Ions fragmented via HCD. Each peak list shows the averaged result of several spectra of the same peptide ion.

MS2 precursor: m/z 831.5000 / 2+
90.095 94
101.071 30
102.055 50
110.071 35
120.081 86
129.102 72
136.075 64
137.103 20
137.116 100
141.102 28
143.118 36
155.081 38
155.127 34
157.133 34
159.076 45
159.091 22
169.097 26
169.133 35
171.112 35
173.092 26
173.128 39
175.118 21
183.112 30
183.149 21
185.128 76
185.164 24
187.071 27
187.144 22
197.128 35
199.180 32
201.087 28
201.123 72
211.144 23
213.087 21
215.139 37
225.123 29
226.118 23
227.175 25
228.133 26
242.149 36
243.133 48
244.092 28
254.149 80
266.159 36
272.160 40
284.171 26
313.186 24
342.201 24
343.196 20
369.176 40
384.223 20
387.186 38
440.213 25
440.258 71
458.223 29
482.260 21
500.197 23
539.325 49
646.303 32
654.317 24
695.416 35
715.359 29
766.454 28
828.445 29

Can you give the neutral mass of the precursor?
1660.985 Da. Working: subtract the proton mass 1.00728 from the m/z, then multiply by 2.

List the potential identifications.
ASLADIIVLAGVVGVEK(+8)
Probability: 0.99

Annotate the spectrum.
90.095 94 none
101.071 30 none
102.055 50 imm E
110.071 35 none
120.081 86 none
129.102 72 none
136.075 64 none
137.103 20 none
137.116 100 y1-H2O+
141.102 28 none
143.118 36 none
155.081 38 none
155.127 34 y1+
157.133 34 none
159.076 45 b2+
159.091 22 none
169.097 26 none
169.133 35 none
171.112 35 none
173.092 26 none
173.128 39 none
175.118 21 none
183.112 30 none
183.149 21 none
185.128 76 none
185.164 24 none
187.071 27 none
187.144 22 none
197.128 35 none
199.180 32 none
201.087 28 none
201.123 72 none
211.144 23 none
213.087 21 none
215.139 37 none
225.123 29 none
226.118 23 none
227.175 25 none
228.133 26 int. AGV
242.149 36 int. LAG
243.133 48 none
244.092 28 none
254.149 80 b3-H2O+
266.159 36 y2-H2O+
272.160 40 b3+
284.171 26 y2+
313.186 24 int. GVVG
342.201 24 int. DII
343.196 20 b4+
369.176 40 none
384.223 20 none
387.186 38 int. SLAD
440.213 25 b5-H2O+
440.258 71 y4+
458.223 29 b5+
482.260 21 none
500.197 23 none
539.325 49 y5+
646.303 32 none
654.317 24 none
695.416 35 y7+
715.359 29 none
766.454 28 y8+
828.445 29 none

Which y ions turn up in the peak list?
y1, y2, y4, y5, y7 and y8.